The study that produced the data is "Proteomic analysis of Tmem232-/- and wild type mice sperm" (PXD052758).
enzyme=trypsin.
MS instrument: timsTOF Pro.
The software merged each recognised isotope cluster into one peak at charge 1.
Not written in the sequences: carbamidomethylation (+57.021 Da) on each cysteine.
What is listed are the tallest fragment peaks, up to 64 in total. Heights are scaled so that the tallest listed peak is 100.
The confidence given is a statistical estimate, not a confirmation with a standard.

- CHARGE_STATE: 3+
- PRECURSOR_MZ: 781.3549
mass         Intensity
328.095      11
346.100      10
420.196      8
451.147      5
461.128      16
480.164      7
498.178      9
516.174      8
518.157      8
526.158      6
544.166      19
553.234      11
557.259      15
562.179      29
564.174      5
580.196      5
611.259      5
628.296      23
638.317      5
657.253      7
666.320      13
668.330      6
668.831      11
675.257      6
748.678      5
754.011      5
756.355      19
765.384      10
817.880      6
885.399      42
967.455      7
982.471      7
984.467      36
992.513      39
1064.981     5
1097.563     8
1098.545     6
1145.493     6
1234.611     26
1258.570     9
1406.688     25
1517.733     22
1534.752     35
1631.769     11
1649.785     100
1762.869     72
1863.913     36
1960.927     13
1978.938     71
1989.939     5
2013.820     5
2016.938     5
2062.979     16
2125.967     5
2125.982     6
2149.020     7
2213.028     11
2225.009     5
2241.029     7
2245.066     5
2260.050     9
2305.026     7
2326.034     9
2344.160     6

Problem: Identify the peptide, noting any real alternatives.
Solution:
1) ESM[Oxidation]DTIDQATHLVEQAHNMR (prob. 99%)

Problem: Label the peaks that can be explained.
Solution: 346.100 [b3-H2O], 420.196 [y3], 451.147 [internal SM[Oxidation]DT], 461.128 [b4-H2O], 557.259 [y4], 562.179 [b5-H2O], 580.196 [b5], 628.296 [y5], 668.330 [y11++], 675.257 [b6-H2O], 756.355 [y6], 885.399 [y7], 967.455 [y8-NH3], 984.467 [y8], 1097.563 [y9], 1234.611 [y10], 1406.688 [y12], 1517.733 [y13-NH3], 1534.752 [y13], 1631.769 [y14-H2O], 1649.785 [y14], 1762.869 [y15], 1863.913 [y16], 1960.927 [y17-H2O], 1978.938 [y17], 2125.982 [y18], 2149.020 [y19-CH4SO], 2213.028 [y19]